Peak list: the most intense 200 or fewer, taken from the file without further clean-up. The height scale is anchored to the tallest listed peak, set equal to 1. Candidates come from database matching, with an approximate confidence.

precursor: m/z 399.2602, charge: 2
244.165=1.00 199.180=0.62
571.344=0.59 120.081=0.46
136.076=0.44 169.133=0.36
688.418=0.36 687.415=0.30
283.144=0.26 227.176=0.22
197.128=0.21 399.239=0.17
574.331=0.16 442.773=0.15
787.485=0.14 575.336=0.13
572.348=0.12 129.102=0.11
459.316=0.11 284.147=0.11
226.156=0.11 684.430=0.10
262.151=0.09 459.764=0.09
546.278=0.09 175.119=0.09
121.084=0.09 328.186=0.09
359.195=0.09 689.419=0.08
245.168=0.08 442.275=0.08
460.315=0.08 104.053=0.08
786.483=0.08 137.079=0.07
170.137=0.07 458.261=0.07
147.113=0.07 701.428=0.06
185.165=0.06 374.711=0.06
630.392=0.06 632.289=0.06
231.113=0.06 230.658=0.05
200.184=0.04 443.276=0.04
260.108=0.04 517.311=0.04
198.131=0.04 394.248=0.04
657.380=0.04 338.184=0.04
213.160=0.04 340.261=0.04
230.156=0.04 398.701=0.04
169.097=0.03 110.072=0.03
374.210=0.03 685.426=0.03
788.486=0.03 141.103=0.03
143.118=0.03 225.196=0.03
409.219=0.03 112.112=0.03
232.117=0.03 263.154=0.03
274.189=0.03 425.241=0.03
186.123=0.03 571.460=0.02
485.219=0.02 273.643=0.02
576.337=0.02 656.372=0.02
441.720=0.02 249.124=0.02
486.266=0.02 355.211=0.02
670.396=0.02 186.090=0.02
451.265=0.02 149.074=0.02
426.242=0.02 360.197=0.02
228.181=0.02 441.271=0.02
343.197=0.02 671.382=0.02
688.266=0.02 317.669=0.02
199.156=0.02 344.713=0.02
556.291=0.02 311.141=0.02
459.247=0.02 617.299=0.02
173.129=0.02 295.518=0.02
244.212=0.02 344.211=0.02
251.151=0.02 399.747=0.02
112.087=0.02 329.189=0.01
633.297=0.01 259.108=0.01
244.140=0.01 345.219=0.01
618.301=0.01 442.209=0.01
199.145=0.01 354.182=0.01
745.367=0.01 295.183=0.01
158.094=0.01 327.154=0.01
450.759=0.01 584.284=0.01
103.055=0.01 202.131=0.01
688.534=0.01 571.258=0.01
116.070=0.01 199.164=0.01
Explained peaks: y1 147.113 | y2 244.165 | y3 359.195 | y4 458.261 | y5 571.344 | y6 684.430 | b2 227.176 | b3 340.261 | y1-H2O 129.102 | y2-H2O 226.156 | a2 199.180 | int. LVD 328.186 | int. LVDP 425.241 | int. ILVD 441.271 | a2 isotope 200.184 | b2 isotope 228.181 | y2 isotope 245.168 | int. LVD isotope 329.189 | y3 isotope 360.197 | y5 isotope 572.348
Peptide: LILVDPK [0.99]
Molecular formula: C38H68N8O10
Monoisotopic mass: 796.5058 Da
Mass error: +0.0 ppm
Matched intensity: 35%
Cleavages seen: 6 of 6
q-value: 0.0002
Observed mass: 796.506 Da

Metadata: Derived from Akkermansia muciniphila ATCC BAA-835. Experimental condition: strain: MucT (ATCC BAA-835); material: cells; medium: basal medium; treatment: vehicle control; time: 21 h. Digestion enzyme: trypsin. Setup: Orbitrap Exploris 480, HCD.